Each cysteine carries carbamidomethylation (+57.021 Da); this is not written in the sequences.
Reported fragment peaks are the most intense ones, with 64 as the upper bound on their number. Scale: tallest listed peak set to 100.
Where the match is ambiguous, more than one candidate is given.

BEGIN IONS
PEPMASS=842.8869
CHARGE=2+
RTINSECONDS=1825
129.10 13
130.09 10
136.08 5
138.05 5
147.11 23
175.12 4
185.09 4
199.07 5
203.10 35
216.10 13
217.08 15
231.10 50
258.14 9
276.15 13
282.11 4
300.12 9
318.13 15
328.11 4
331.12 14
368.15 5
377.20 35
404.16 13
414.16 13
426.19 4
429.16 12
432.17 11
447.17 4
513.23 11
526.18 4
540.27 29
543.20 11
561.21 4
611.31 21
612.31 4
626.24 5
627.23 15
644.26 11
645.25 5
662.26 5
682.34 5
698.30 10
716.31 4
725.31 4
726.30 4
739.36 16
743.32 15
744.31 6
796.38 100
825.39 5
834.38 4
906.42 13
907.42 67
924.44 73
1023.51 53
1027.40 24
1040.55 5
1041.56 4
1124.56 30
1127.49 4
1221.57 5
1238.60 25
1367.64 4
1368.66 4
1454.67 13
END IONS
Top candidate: TESENTVQGGAAYTEK
Certainty: near certain
Modifications: none
Theoretical neutral mass: 1683.7588 Da
Cleavages seen: 13 of 15
Protein match: Nuclear pore complex subunit (GL50803_00112408, A8B474)
Organism: Giardia intestinalis
Order taken from the database: T1-E2
Peaks accounted for: 129.10 y1-H2O; 130.09 y1-NH3; 136.08 imm(Y); 147.11 y1; 199.07 int(ES-H2O); 203.10 a2; 216.10 int(NT); 217.08 int(ES); 231.10 b2; 258.14 y2-H2O; 276.15 y2; 300.12 b3-H2O; 318.13 b3; 331.12 int(SEN); 377.20 y3; 429.16 b4-H2O; 447.17 b4; 540.27 y4; 543.20 b5-H2O; 561.21 b5; 644.26 b6-H2O; 662.26 b6; 682.34 y6; 739.36 y7; 743.32 b7-H2O; 744.31 b7-NH3; 796.38 y8; 906.42 y9-H2O; 907.42 y9-NH3; 924.44 y9; 1023.51 y10; 1124.56 y11; 1127.49 b12-H2O; 1221.57 y12-NH3; 1238.60 y12; 1367.64 y13; 1368.66 y13 isotope; 1454.67 y14

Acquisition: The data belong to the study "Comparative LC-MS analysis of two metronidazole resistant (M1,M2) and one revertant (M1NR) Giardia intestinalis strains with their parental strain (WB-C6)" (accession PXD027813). Source organism: Giardia lamblia ATCC 50803. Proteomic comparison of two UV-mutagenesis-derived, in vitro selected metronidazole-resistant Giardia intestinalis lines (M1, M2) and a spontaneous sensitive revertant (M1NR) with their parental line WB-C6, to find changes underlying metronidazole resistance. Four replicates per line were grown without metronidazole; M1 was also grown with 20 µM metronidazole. Recorded for this sample: material: trophozoite cells; medium: TYI-S-33; strain: WB-C6; genotype: parental, metronidazole sensitive. Enzyme: trypsin. MS instrument: Q Exactive Plus | fragmentation: HCD.